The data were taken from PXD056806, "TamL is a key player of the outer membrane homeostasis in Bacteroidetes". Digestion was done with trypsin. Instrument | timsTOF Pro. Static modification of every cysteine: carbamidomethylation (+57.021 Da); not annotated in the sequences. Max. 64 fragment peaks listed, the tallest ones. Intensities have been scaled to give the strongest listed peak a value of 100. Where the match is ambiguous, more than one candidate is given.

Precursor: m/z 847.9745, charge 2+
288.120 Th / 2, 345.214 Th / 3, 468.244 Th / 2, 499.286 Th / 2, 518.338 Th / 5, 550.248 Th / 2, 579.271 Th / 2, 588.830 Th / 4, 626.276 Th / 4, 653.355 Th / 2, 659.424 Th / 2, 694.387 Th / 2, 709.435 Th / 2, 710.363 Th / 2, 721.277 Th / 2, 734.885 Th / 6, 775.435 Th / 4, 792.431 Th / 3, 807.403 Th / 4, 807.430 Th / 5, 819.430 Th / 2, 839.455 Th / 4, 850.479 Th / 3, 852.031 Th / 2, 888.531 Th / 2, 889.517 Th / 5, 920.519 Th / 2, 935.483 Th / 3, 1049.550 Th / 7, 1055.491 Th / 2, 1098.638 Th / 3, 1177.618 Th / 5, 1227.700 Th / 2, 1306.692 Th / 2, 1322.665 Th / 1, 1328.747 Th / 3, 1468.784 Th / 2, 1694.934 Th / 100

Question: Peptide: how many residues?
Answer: 14 residues in total.

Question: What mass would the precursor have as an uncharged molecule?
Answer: A neutral mass of 1693.934 Da follows from (m/z − 1.00728) × 2.

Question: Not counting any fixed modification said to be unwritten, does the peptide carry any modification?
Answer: No, there is none to report.

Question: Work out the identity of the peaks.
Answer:
468.244  y4
710.363  y6 +LE
807.430  y7 +P
920.519  y8 +L
1049.550  y9 +E
1177.618  y10 +Q
653.355  y11^2+ +K
1468.784  y12 +Y
734.885  y12^2+
518.338  b4
775.435  b6 +QE
888.531  b7 +L
1098.638  b9 +PL
1227.700  b10 +E
1328.747  b11 +T
579.271  y5-H2O
839.455  parent-NH3^2+
1694.934  parent
288.120  internal ETG
499.286  internal KQEL

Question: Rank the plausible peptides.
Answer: LIYKQELPLETGYK
Confidence: high

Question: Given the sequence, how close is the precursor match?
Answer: That is an error of +3.2 ppm, since the calculated m/z is 847.9718.